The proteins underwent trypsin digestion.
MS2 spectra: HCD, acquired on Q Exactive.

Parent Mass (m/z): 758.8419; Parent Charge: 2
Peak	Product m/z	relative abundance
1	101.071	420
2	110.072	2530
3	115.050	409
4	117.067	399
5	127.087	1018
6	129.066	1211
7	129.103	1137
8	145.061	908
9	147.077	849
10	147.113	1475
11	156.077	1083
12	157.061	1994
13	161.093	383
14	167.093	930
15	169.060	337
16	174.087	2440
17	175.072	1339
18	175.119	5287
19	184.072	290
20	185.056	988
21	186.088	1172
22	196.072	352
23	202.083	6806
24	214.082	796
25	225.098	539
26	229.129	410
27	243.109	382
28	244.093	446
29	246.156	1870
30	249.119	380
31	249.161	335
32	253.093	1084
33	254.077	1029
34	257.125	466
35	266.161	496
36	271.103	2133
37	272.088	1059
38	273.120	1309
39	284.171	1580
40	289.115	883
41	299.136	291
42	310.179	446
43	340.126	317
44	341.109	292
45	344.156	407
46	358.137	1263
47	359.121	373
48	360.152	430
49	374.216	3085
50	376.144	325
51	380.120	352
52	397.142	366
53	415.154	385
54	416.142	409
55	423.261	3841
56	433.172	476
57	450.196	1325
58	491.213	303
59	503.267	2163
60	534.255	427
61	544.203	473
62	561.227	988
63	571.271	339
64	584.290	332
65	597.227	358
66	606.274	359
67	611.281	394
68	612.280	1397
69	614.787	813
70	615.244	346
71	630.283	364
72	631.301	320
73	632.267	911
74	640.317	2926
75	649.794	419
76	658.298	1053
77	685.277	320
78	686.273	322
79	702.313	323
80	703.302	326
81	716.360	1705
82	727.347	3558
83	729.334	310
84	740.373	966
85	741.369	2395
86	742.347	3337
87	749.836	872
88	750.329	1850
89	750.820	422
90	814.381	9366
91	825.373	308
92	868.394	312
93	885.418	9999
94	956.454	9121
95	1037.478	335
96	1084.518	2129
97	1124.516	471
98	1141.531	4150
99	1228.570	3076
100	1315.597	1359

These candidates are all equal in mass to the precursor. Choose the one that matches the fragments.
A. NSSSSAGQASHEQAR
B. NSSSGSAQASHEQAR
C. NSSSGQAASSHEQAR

(C)

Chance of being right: 99%
Ion assignments: 101.071 is Q immonium; 110.072 is H immonium; 117.067 is internal SG-CO; 145.061 is internal SG; 147.077 is internal SS-CO; 157.061 is internal SS-H2O; 174.087 is a2; 175.072 is internal SS; 175.119 is y1; 184.072 is b2-H2O; 185.056 is b2-NH3; 186.088 is internal GQ; 202.083 is b2; 225.098 is internal SH; 229.129 is y2-NH3; 246.156 is y2; 257.125 is internal GQA; 271.103 is b3-H2O; 272.088 is b3-NH3; 273.120 is internal SGQ; 289.115 is b3; 344.156 is internal SGQA; 358.137 is b4-H2O; 359.121 is b4-NH3; 360.152 is internal SSGQ; 374.216 is y3; 376.144 is b4; 415.154 is b5-H2O; 416.142 is b5-NH3; 433.172 is b5; 544.203 is b6-NH3; 561.227 is b6; 571.271 is y11 2+; 606.274 is y12-NH3 2+; 614.787 is y12 2+; 615.244 is b7-NH3; 632.267 is b7; 640.317 is y5; 649.794 is y13-NH3 2+; 658.298 is y13 2+; 686.273 is b8-NH3; 703.302 is b8; 727.347 is y6; 749.836 is p-H2O 2+; 750.329 is p-NH3 2+; 814.381 is y7; 868.394 is y8-NH3; 885.418 is y8; 956.454 is y9; 1084.518 is y10; 1124.516 is y11-NH3; 1141.531 is y11; 1228.570 is y12; 1315.597 is y13